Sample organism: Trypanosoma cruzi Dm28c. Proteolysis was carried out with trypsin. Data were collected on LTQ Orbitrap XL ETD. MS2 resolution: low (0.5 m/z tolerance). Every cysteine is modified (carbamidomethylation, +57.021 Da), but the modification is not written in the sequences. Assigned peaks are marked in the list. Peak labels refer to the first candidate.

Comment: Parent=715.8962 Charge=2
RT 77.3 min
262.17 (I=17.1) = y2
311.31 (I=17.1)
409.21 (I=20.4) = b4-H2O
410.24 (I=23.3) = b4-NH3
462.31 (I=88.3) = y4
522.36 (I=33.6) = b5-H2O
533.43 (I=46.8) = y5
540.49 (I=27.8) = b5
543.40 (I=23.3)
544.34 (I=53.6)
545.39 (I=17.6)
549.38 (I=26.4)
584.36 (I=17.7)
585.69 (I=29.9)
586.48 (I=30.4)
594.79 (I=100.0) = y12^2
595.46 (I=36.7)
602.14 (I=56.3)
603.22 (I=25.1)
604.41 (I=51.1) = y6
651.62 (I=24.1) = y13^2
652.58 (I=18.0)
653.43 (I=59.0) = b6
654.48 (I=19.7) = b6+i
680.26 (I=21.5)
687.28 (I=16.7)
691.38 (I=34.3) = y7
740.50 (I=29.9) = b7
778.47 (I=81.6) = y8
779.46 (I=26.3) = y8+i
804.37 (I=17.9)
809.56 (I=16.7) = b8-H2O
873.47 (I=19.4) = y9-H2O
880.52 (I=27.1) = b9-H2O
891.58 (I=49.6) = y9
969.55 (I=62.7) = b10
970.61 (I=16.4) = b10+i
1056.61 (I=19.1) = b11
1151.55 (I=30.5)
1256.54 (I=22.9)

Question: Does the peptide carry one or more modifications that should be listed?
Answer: Yes. Modification entry: acetylation on the N-terminus.

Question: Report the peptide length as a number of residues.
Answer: 14 residues long.

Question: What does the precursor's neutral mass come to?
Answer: Result 1429.778 Da; calc: (m/z − 1.00728) × 2.

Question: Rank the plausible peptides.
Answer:
1. [Acetyl]-SLPSLLSSAASLSR (99%)

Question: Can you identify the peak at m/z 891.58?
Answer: The signal at m/z 891.58 is annotated y9: the last 9 residues (LSSAASLSR), charge 1+.

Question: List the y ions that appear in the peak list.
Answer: y2, y4, y5, y6, y7, y8, y9, y12 and y13.